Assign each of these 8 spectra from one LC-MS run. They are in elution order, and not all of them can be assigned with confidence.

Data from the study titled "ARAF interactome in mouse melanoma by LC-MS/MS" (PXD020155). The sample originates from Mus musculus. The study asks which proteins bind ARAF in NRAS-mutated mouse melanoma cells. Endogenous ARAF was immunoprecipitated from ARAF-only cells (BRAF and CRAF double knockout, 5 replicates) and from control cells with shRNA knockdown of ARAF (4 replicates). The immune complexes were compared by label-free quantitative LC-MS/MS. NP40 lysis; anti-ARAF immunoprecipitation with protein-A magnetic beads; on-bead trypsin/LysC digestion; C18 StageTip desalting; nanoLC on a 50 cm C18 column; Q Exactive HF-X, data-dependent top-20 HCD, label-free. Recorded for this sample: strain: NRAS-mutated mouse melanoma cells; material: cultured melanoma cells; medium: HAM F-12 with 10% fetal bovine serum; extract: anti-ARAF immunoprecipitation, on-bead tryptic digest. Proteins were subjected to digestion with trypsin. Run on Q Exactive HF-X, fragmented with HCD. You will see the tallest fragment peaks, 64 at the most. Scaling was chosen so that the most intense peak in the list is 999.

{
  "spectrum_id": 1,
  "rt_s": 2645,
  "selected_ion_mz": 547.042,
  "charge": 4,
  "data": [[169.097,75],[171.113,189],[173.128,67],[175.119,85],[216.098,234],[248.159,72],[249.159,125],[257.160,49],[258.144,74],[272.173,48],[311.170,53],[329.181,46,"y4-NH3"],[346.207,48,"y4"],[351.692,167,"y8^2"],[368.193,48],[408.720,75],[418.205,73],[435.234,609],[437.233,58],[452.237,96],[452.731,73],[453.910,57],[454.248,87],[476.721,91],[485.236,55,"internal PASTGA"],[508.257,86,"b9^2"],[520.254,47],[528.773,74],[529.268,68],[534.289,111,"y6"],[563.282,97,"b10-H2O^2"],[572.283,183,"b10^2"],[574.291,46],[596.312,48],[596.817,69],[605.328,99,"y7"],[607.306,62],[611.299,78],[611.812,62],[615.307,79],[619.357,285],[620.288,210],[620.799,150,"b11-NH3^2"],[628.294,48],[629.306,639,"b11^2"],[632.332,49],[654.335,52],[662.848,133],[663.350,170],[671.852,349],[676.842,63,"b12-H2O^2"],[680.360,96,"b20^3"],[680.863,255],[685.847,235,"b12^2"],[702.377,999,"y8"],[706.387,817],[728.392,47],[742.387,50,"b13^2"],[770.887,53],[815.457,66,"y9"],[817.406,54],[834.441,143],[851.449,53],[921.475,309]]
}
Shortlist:
1. LW[Dioxidation]RDGRGAAQNIIPASTGAAK	0.35
Observed mass: 2184.139 Da

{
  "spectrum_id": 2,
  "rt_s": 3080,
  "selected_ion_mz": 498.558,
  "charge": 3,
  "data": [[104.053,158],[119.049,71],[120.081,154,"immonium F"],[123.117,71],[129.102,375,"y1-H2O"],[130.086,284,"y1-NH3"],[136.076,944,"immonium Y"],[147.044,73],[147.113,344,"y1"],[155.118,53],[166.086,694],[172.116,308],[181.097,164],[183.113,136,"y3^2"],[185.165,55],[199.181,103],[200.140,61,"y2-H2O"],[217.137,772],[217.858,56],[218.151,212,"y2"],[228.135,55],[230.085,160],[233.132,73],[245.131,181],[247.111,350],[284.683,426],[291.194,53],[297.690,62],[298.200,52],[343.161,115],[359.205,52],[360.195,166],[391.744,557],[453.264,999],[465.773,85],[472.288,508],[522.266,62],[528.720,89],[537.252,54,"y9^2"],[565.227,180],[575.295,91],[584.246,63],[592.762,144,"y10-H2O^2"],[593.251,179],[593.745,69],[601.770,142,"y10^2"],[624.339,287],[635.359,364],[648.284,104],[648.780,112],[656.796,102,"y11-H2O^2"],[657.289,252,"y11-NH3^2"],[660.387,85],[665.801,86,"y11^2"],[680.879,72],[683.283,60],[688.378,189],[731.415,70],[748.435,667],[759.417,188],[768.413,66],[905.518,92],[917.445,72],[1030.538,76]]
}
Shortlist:
1. YQEVTNNLEFAK with a calcium ion in place of two protons (+37.947 Da); the site is not settled	0.90
Observed mass: 1492.652 Da

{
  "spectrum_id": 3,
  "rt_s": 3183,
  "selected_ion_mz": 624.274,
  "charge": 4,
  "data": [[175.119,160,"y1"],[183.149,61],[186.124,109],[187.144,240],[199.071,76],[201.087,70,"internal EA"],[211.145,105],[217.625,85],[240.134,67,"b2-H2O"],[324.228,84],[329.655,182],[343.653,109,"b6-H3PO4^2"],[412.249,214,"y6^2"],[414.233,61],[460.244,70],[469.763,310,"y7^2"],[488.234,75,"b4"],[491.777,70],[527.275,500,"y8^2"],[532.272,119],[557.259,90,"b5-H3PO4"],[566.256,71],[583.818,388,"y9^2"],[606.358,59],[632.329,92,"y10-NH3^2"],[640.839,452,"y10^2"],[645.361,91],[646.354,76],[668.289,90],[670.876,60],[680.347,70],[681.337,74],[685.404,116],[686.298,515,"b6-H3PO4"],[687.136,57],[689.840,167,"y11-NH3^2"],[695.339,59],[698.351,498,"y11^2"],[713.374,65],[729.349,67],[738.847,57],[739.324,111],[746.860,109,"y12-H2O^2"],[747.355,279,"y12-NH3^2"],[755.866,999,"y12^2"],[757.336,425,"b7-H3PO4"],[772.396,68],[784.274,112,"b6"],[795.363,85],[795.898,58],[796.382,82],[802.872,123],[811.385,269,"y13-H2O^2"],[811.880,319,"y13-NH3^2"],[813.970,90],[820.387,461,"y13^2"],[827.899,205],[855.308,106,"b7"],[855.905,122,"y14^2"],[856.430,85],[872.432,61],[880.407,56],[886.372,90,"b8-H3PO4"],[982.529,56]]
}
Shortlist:
1. KETES[Phospho]EAEDDNLDDLERHLR	0.85
2. KET[Phospho]ESEAEDDNLDDLERHLR	0.10
Positional isomers that this scan does not fully resolve.
Elemental formula: C97H157N30O45P | Observed mass: 2493.067 Da

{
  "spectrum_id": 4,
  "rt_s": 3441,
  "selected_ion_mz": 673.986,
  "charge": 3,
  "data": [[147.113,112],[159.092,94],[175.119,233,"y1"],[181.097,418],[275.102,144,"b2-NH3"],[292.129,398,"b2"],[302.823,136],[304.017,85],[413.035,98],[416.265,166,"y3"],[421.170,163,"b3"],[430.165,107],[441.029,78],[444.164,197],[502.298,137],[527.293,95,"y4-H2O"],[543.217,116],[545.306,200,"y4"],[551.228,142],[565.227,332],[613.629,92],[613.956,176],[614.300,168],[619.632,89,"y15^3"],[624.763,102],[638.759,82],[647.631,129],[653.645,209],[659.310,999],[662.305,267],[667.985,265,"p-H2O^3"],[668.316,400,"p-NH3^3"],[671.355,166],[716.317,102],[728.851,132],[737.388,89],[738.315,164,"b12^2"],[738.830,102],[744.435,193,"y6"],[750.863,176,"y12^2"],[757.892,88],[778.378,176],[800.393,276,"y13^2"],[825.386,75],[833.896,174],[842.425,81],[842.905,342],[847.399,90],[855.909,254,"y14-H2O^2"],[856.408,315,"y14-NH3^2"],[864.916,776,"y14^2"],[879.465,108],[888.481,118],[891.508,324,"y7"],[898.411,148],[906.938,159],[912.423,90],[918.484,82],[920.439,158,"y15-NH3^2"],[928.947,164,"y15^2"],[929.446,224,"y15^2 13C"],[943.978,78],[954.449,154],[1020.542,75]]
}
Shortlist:
1. YQEVTNNLEFAKELQR with a calcium ion in place of two protons (+37.947 Da) (unlocalised)	0.90
Observed mass: 2018.936 Da

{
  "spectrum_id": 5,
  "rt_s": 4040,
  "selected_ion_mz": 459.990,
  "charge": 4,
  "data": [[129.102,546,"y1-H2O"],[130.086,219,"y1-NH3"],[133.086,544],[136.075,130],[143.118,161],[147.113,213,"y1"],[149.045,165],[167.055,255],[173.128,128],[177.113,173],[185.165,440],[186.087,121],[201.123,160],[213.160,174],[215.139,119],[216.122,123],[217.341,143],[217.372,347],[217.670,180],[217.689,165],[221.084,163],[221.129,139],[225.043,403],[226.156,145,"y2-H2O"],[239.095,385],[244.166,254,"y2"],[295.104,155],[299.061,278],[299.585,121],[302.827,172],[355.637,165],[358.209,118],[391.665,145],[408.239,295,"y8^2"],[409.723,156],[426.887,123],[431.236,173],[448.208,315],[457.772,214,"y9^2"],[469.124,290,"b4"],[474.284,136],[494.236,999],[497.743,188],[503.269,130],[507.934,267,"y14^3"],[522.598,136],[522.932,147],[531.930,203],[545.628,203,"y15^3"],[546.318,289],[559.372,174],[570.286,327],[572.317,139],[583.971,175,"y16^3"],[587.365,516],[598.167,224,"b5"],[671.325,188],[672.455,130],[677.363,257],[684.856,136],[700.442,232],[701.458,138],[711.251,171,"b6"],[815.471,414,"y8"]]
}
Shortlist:
1. SDIDEIVLVGGSTRIPK + a calcium ion in place of two protons (+37.947 Da) (site open)	0.90
Observed mass: 1835.931 Da

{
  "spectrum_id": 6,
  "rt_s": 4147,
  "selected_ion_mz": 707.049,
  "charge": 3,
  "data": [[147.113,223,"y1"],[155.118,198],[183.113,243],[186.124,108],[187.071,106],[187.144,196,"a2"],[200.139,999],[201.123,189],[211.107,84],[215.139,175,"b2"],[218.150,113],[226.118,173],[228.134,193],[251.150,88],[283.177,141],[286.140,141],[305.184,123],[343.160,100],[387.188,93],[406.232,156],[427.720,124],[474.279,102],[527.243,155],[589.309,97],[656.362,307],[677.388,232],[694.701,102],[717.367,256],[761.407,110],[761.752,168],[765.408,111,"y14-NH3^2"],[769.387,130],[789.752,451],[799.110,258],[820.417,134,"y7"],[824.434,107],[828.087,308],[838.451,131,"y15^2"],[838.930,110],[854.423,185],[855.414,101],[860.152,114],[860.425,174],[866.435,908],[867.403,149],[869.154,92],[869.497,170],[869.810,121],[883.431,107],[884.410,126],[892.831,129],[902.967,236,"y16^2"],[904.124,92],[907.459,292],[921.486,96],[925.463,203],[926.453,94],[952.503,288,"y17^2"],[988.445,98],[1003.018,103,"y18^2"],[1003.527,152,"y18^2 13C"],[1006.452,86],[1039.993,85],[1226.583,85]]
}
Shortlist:
1. LTVEEAVRMGIVGPEFKDK isolated at M+1	0.90
Elemental formula: C94H156N24O29S | Observed mass: 2118.125 Da (M+1 peak)

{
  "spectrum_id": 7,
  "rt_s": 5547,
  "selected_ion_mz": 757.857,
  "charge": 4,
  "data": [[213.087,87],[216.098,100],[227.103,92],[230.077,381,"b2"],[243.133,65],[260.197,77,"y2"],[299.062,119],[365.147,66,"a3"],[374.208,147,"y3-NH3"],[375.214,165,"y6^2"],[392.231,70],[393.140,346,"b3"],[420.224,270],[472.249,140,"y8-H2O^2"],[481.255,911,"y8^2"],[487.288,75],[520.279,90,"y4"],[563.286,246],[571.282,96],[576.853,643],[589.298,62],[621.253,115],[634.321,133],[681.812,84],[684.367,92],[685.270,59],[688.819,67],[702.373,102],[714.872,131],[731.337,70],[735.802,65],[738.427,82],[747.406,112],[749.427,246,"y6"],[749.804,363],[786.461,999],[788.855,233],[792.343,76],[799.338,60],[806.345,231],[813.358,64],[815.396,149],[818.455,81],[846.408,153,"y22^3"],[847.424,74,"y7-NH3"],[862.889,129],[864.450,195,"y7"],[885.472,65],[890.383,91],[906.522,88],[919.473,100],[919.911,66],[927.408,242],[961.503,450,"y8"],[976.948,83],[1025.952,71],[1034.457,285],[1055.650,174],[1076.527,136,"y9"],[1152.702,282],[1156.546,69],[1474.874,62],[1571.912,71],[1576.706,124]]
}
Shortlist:
1. DNYVPEVSALDQEIIEVDPDTKEMLK with a calcium ion in place of two protons (+37.947 Da) (unlocalised)	0.40
Observed mass: 3027.399 Da

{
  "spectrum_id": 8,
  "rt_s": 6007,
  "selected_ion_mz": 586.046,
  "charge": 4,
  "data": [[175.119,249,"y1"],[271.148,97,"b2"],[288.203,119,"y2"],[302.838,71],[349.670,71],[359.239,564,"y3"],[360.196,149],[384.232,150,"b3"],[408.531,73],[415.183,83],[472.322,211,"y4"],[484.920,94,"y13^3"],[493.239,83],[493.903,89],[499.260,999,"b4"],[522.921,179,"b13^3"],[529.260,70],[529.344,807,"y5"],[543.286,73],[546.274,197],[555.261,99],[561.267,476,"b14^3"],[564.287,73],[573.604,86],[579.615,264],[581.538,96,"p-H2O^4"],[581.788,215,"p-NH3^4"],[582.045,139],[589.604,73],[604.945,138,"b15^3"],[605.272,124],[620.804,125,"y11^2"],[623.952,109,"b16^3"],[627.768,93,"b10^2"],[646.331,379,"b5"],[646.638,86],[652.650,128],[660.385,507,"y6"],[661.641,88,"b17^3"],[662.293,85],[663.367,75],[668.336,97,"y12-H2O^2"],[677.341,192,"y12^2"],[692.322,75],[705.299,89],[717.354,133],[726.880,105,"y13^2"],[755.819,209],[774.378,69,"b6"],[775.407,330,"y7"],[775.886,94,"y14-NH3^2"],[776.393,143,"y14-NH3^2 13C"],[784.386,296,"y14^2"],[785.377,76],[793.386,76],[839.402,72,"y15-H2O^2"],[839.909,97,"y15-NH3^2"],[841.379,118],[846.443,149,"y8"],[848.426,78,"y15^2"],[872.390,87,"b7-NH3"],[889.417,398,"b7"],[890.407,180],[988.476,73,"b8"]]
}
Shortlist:
1. RNLDFQDVLDKLADMGIAIR, carrying a calcium ion in place of two protons (+37.947 Da) at an undetermined site	0.90
Observed mass: 2340.155 Da